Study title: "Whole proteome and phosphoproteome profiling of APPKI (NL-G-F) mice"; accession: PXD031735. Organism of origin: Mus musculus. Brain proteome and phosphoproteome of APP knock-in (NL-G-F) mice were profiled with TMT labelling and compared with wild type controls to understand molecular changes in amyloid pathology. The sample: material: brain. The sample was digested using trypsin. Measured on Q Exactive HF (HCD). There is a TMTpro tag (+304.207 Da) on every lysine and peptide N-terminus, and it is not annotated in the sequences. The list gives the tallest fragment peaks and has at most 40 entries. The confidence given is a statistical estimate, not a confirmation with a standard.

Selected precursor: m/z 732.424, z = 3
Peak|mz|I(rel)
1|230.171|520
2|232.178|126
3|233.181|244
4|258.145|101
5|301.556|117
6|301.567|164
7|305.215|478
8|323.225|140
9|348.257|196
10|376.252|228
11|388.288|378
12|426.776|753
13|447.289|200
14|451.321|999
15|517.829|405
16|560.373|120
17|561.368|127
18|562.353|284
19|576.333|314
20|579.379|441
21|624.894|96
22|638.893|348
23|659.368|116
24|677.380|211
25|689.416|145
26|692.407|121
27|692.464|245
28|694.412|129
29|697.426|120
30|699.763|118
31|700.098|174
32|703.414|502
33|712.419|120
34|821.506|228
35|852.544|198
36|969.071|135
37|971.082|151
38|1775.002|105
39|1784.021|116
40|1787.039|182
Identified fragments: 305.215 -> cleaved tag; 426.776 -> b2^2+; 451.321 -> y1; 517.829 -> b4-H3PO4^2+; 561.368 -> y2-H2O; 562.353 -> y2-NH3; 579.379 -> y2; 638.893 -> b6-H3PO4^2+; 692.464 -> y3; 699.763 -> p-H3PO4^3+; 700.098 -> p-H3PO4^3+ 13C; 703.414 -> b7-H3PO4^2+; 821.506 -> y4; 852.544 -> b2
Peptide: KDLS[+79.9663]LEEIQK
Posterior probability: 99%
Bonds covered: 5 of 9 | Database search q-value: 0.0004